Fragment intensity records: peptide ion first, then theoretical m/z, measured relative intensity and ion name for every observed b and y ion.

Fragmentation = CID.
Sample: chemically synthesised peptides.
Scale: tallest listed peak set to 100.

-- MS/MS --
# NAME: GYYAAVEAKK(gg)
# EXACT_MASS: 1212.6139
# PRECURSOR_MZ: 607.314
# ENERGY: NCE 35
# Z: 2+
221.092  1.0 b2
261.156  7.0 y1
344.703  1.0 y5++
380.222  1.0 y6++
384.155  15.0 b3
389.251  9.0 y2
415.740  2.0 y7++
455.193  12.0 b4
460.288  21.0 y3
497.272  13.0 y8++
526.230  18.0 b5
578.803  14.0 y9++
589.330  100.0 y4
625.298  11.0 b6
688.399  26.0 y5
754.341  10.0 b7
759.436  23.0 y6
825.378  8.0 b8
830.473  15.0 y7
953.473  6.0 b9
993.536  2.0 y8

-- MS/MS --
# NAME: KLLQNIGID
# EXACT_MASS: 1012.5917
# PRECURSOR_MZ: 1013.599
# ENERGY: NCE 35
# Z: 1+
355.270  3.0 b3
483.329  5.0 b4
531.277  1.0 y5
597.372  6.0 b5
659.336  3.0 y6
710.456  40.0 b6
767.477  14.0 b7
772.420  4.0 y7
880.561  100.0 b8
885.504  2.0 y8

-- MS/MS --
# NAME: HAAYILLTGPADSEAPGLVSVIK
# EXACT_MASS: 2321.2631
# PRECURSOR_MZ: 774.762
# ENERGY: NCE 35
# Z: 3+
260.197  3.0 y2
359.265  2.0 y3
391.732  2.0 b7++
406.766  8.0 y8++
442.284  11.0 y9++
443.204  4.0 b4
446.297  26.0 y4
519.293  3.0 b10++
545.366  12.0 y5
550.322  1.0 y11++
554.811  2.0 b11++
556.288  8.0 b5
607.835  2.0 y12++
612.325  6.0 b12++
643.354  5.0 y13++
655.841  15.0 b13++
658.450  8.0 y6
669.372  16.0 b6
691.880  22.0 y14++
715.471  5.0 y7
720.391  56.0 y15++
755.880  100.0 b15++
782.456  19.0 b7
804.407  2.0 b16++
812.524  91.0 y8
827.457  5.0 y17++
832.918  4.0 b17++
883.561  81.0 y9
883.999  40.0 y18++
889.460  14.0 b18++
938.994  43.0 b19++
940.525  29.0 b9
982.510  6.0 b20++
1012.604  13.0 y10
1032.044  3.0 b21++
1037.578  3.0 b10
1088.586  22.0 b22++
1099.636  8.0 y11
1108.615  2.0 b11
1214.663  7.0 y12
1223.642  3.0 b12
1382.753  3.0 y14
1439.774  3.0 y15
1510.754  2.0 b15

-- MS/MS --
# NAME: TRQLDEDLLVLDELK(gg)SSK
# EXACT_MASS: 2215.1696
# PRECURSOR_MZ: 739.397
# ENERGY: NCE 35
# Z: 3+
234.145  3.0 y2
258.156  3.0 b2
282.161  1.0 y4++
321.177  30.0 y3
338.703  2.0 y5++
372.188  3.0 b6++
386.215  3.0 b3
403.224  1.0 y6++
429.701  4.0 b7++
460.738  6.0 y7++
486.243  21.0 b8++
499.299  6.0 b4
517.280  23.0 y8++
542.785  48.0 b9++
563.315  47.0 y4
566.814  23.0 y9++
592.320  61.0 b10++
614.326  20.0 b5
623.356  9.0 y10++
648.862  18.0 b11++
676.399  25.0 y5
679.898  5.0 y11++
706.375  30.0 b12++
743.368  4.0 b6
770.896  19.0 b13++
801.933  9.0 y13++
805.441  31.0 y6
827.438  8.0 b14++
858.395  20.0 b7
859.446  7.0 y14++
915.988  3.0 y15++
920.468  100.0 y7
948.507  50.0 b15++
971.479  50.0 b8
980.018  2.0 y16++
992.023  11.0 b16++
1033.552  77.0 y8
1035.539  19.0 b17++
1084.563  58.0 b9
1132.621  33.0 y9
1183.632  48.0 b10
1245.705  4.0 y10
1296.716  9.0 b11
1411.743  5.0 b12
1540.785  3.0 b13
1653.869  1.0 b14

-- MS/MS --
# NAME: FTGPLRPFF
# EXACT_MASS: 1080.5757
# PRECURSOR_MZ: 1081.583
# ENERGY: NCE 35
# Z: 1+
410.207  7.0 y3
516.282  5.0 b5
566.309  4.0 y4
672.383  81.0 b6
679.393  2.0 y5
769.436  7.0 b7
776.445  7.0 y6
833.467  16.0 y7
916.504  61.0 b8
934.515  100.0 y8

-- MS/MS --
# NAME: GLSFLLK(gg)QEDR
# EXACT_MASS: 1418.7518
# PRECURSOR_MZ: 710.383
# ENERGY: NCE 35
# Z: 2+
258.145  4.0 b3
290.146  14.0 y2
395.196  2.0 y5++
405.213  7.0 b4
419.188  21.0 y3
451.738  7.0 y6++
501.293  7.0 b8++
508.280  11.0 y7++
518.297  20.0 b5
547.247  73.0 y4
565.814  3.0 b9++
581.814  41.0 y8++
623.327  4.0 b10++
625.330  63.0 y9++
631.381  24.0 b6
681.872  59.0 y10++
789.385  100.0 y5
873.519  57.0 b7
902.469  88.0 y6
1001.578  13.0 b8
1015.553  31.0 y7
1130.620  13.0 b9
1162.621  7.0 y8
1245.647  13.0 b10
1249.654  4.0 y9

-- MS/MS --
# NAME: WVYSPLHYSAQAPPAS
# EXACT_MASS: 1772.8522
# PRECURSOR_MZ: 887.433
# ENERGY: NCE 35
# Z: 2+
274.140  4.0 y3
286.155  2.0 b2
371.193  91.0 y4
442.230  14.0 y5
523.758  3.0 b8++
536.250  1.0 b4
567.274  1.0 b9++
570.288  3.0 y6
571.285  1.0 y11++
641.325  1.0 y7
663.328  4.0 y13++
666.822  2.0 b11++
702.341  5.0 b12++
746.387  2.0 b6
750.867  5.0 b13++
799.394  9.0 b14++
834.912  48.0 b15++
1028.480  2.0 y10
1046.509  1.0 b8
1133.542  7.0 b9
1204.579  4.0 b10
1238.616  18.0 y12
1332.637  30.0 b11
1403.674  100.0 b12
1500.727  2.0 b13

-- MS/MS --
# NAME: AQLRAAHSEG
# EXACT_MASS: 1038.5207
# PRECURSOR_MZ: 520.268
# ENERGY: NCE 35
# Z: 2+
200.103  7.1 b2
292.114  11.9 y3
374.714  47.6 b7++
418.230  85.7 b8++
420.720  7.1 y8++
429.173  19.0 y4
469.288  16.7 b4
482.752  100.0 b9++
484.749  9.5 y9++
500.210  11.9 y5
540.325  7.1 b5
571.247  2.4 y6
611.362  33.3 b6
727.348  7.1 y7
748.421  64.3 b7
835.453  7.1 b8
840.432  14.3 y8